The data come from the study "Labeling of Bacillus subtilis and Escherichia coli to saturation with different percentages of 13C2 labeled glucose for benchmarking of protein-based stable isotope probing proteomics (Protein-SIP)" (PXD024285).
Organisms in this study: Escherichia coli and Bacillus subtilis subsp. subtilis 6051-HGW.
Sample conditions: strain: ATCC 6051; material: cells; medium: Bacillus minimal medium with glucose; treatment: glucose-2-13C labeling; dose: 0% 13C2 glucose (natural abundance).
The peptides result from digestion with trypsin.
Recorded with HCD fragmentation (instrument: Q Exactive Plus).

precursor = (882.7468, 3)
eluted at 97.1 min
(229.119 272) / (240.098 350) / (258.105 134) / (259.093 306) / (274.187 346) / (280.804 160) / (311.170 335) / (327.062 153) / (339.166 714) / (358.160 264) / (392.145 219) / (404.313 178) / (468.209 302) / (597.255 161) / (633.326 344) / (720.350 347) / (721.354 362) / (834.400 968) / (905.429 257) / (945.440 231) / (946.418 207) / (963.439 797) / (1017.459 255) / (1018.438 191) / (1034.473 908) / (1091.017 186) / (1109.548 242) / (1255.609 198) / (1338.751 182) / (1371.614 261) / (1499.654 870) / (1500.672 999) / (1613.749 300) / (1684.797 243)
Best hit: [Gln->pyro-Glu]-QQVEEQINRFDELAENSTEEVR
Confidence in the match: near certain
Mods: cyclisation to pyroglutamate on the N-terminus
Explained intensity: 61%
Bond coverage: 11 of 21
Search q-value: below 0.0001
From protein: Aminopyrimidine aminohydrolase (tenA, P25052)
Residues: 170-191
Measured neutral mass: 2645.219 Da
Peak assignments: 834.400 = y7, 1034.473 = y9, 963.439 = y8, 339.166 = b3, 240.098 = b2, 720.350 = y6, 274.187 = y2, 633.326 = y5, 311.170 = a3, 259.093 = int. EE, 468.209 = b4, 229.119 = int. VE, 358.160 = int. VEE, 1017.459 = y9-NH3, 945.440 = y8-H2O, 392.145 = int. FDE, 946.418 = y8-NH3, 1255.609 = b10, 597.255 = b5